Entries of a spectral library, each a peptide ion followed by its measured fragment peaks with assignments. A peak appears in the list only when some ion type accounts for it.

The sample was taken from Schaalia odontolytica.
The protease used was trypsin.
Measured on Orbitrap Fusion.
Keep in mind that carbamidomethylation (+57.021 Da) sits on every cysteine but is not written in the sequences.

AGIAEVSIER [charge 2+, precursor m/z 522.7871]
129.065  11 b2
143.118  20 internal GI-CO
157.133  20 internal IA-CO
171.113  15 internal GI
173.092  11 internal AE-CO
173.128  35 internal SI-CO
175.119  55 y1
185.128  29 internal IA
201.087  38 internal AE
201.122  14 internal SI
214.155  11 a3
242.150  128 b3
285.191  20 a4
287.135  15 y2-NH3
300.155  15 internal AEV
304.162  20 y2
313.187  29 b4
414.235  28 a5
417.245  35 y3
442.227  18 b5
504.277  270 y4
603.346  399 y5
714.376  36 y6-H2O
732.388  641 y6
785.416  41 y7-H2O
803.425  1000 y7
916.510  42 y8
973.527  47 y9
Confidence in the match: 99%

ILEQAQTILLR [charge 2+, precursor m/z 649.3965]
175.119  49 y1
199.180  241 a2
200.103  13 internal QA
215.139  18 internal TI
227.175  156 b2
240.097  50 internal EQ-H2O
243.134  29 internal LE
258.108  31 internal EQ
288.202  47 y2
328.161  13 internal QAQ
356.217  40 b3
371.191  32 internal LEQ
401.286  117 y3
442.228  25 internal LEQA
484.276  21 b4
514.370  84 y4
527.317  12 a5
527.794  15 y9-NH3^2
555.313  26 b5
615.418  222 y5
725.467  18 y6-H2O
726.454  32 y6-NH3
743.477  353 y6
766.406  26 b7-H2O
797.489  33 y7-NH3
814.514  594 y7
924.562  93 y8-H2O
925.547  93 y8-NH3
942.573  559 y8
1053.595  110 y9-H2O
1071.614  1000 y9
1167.678  10 y10-NH3
1184.701  170 y10
Confidence in the match: 99%

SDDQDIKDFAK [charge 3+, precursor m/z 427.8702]
120.081  143 imm(F)
129.102  719 y1-H2O
130.086  309 y1-NH3
147.113  439 y1
175.071  273 a2
185.056  140 b2-H2O
201.124  125 y2-NH3
203.066  318 b2
218.150  205 y2
304.671  60 y5^2
359.119  384 internal DDQ
365.218  488 y3
391.199  90 internal KDF
418.729  87 y7^2
462.234  255 y4-H2O
473.753  217 y8-H2O^2
480.245  763 y4
590.330  104 y5-H2O
591.318  86 y5-NH3
608.341  1000 y5
721.424  785 y6
818.433  99 y7-H2O
836.449  907 y7
947.484  886 y8-NH3
964.506  188 y8
1194.560  273 y10
Confidence in the match: 99%